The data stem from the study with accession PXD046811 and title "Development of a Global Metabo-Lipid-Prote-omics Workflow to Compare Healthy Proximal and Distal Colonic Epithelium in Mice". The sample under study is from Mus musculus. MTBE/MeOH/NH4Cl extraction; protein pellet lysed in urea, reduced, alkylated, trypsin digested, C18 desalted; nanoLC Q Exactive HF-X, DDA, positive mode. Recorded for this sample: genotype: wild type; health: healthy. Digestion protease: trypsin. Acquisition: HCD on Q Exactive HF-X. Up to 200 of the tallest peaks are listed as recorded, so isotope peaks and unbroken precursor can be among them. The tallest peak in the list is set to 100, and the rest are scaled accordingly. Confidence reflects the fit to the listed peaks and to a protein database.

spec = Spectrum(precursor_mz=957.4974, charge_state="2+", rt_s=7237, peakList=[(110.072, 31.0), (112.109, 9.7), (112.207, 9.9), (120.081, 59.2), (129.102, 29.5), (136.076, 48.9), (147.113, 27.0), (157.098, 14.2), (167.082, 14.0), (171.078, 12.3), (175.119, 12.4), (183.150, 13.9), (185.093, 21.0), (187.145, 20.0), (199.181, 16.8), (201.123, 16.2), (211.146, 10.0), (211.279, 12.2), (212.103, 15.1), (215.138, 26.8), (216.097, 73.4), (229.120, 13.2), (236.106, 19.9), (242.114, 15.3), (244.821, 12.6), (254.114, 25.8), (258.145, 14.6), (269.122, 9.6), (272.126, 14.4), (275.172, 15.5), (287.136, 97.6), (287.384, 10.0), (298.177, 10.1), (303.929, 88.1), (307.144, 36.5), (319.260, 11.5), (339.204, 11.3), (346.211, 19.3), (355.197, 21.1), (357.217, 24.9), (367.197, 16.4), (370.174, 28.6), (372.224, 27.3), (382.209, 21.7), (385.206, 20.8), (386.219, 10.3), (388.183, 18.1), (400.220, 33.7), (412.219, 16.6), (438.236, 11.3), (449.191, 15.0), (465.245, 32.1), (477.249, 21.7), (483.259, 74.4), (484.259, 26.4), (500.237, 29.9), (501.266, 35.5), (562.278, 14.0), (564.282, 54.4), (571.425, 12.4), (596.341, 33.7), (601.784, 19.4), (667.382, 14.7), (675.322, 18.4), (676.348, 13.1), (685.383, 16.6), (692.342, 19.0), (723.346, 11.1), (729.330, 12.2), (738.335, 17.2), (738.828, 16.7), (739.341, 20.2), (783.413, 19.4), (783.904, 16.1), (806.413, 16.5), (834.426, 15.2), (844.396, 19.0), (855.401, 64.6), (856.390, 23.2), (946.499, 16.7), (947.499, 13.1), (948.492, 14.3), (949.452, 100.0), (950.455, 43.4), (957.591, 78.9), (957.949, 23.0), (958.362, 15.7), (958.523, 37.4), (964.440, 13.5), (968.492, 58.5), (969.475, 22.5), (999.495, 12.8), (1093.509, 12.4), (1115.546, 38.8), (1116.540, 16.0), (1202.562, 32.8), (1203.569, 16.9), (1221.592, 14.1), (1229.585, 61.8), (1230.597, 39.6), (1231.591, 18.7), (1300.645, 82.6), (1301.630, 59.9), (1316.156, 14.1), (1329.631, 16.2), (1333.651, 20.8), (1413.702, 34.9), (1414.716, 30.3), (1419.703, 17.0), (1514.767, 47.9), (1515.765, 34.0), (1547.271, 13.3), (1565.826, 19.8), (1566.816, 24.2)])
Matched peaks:
  147.113 y1 +K
  275.172 y2 +Q
  346.211 y3 +A
  477.249 y4 +M
  564.282 y5 +S
  692.342 y6 +Q
  855.401 y7 +Y
  968.492 y8 +I
  1115.546 y9 +F
  1229.585 y10 +N
  1300.645 y11 +A
  1413.702 y12 +L
  1514.767 y13 +T
  216.097 b3 +SGA
  287.136 b4 +A
  400.220 b5 +L
  501.266 b6 +T
  685.383 b8 +LA
  946.499 b10 +NF
  129.102 y1-H2O
  258.145 y2-NH3
  675.322 y6-NH3
  269.122 b4-H2O
  382.209 b5-H2O
  483.259 b6-H2O
  596.341 b7-H2O
  667.382 b8-H2O
  372.224 a5
  948.492 parent-H2O 2+
  187.145 LT-CO internal
  215.138 LT internal
  120.081 immonium F
  136.076 immonium Y
  484.259 b6-H2O M+1
  947.499 b10 M+1
  1116.540 y9 M+1
  1230.597 y10 M+1
  1231.591 y10 M+2
  1414.716 y12 M+1
  1515.765 y13 M+1
Candidate: SGAALTLANFIYQSMAQK
Conf.: high
Other contenders: -
Modified residues: none; Formula: C85H136N22O26S; Precursor error: +4.5 ppm; Bonds covered: 15 of 17; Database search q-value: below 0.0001; Taxon: Mus musculus